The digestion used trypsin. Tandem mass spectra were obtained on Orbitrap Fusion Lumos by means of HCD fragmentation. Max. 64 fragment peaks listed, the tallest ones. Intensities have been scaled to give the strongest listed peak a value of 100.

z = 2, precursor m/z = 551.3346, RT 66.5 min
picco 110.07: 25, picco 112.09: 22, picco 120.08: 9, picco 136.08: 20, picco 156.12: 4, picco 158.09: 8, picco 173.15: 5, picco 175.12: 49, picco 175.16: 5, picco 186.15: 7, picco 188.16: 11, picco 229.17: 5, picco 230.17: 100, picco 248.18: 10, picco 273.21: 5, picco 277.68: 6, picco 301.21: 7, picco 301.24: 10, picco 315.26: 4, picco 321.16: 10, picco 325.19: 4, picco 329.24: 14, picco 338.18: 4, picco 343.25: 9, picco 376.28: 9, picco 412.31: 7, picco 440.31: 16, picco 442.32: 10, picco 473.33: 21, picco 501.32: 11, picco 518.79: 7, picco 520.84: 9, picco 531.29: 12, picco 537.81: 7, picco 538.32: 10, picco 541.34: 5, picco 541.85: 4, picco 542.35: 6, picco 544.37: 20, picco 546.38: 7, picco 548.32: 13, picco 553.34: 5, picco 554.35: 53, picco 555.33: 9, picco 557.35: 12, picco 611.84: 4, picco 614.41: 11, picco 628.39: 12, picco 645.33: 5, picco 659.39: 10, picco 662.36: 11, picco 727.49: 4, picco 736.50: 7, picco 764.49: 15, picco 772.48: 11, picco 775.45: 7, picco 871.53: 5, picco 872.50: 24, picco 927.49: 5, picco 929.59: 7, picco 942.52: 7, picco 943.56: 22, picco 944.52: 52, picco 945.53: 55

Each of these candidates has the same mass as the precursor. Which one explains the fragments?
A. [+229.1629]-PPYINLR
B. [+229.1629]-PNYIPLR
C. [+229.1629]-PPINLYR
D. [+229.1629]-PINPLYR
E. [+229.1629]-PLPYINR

Final answer: D, [+229.1629]-PINPLYR.

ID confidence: 0.99
Fragment assignments:
ion	m/z
R-NH3 immonium	112.09
Y immonium	136.08
y1-NH3	158.09
y1	175.12
tag ion	230.17
y2-NH3	321.16
int(INP)	325.19
y2	338.18
a2	412.31
b2	440.31
y4-NH3	531.29
y4	548.32
b3	554.35
y5-NH3	645.33
y5	662.36
a5	736.50
b5	764.49
y6	775.45